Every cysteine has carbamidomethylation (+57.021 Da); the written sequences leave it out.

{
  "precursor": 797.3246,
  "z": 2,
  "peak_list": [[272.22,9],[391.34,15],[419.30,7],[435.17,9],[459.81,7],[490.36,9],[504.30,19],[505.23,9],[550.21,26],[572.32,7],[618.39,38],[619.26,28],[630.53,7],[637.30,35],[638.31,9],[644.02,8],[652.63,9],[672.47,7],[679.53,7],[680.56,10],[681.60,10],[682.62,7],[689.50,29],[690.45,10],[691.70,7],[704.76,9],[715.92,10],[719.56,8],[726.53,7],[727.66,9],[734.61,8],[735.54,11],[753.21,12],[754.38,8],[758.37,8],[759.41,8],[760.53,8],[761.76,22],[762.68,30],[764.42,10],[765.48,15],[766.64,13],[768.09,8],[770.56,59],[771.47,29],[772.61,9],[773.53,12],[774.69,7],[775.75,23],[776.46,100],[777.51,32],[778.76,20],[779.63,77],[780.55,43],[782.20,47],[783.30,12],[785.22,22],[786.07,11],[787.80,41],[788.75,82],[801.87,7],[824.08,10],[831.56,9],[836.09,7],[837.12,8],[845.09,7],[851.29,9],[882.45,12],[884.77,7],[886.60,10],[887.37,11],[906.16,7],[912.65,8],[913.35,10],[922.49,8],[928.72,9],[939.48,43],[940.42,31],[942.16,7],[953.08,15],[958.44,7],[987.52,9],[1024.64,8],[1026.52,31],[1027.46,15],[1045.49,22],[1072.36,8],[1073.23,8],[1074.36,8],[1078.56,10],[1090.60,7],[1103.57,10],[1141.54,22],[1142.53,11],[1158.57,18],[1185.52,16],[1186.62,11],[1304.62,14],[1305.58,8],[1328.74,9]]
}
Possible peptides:
  ECYDSYSANLEDK - 99%
Modified residues: only the fixed ones
Formula: C66H96N16O28S
Calculated monoisotopic mass: 1592.6301 Da
Error: +2.9 ppm
Explained intensity: 40%
Cleavages seen: 9 of 12
Neutral mass: 1592.635 Da
Order not fixed by the main ion series: E1-C2, E11-K13
Peak assignments: 391.34 -> y3; 435.17 -> b3-18; 504.30 -> y4; 505.23 -> y4 iso1; 550.21 -> b4-18; 618.39 -> y5; 637.30 -> b5-18; 638.31 -> b5-18 iso1; 672.47 -> y6-17; 689.50 -> y6; 690.45 -> y6 iso1; 758.37 -> y7-18; 776.46 -> y7; 777.51 -> y7 iso1; 788.75 -> p-18^2+; 887.37 -> b7-18; 922.49 -> y8-17; 939.48 -> y8; 940.42 -> y8 iso1; 958.44 -> b8-18; 1026.52 -> y9; 1027.46 -> y9 iso1; 1072.36 -> b9-18; 1090.60 -> b9; 1141.54 -> y10; 1142.53 -> y10 iso1; 1185.52 -> b10-18; 1186.62 -> b10-18 iso1; 1304.62 -> y11; 1305.58 -> y11 iso1

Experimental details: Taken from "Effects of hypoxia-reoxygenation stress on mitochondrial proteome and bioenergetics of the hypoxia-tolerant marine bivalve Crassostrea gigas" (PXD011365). The material is from Magallana gigas. Enzymatic digestion was performed using trypsin. Low-resolution MS/MS; allow 0.5 m/z on fragment masses.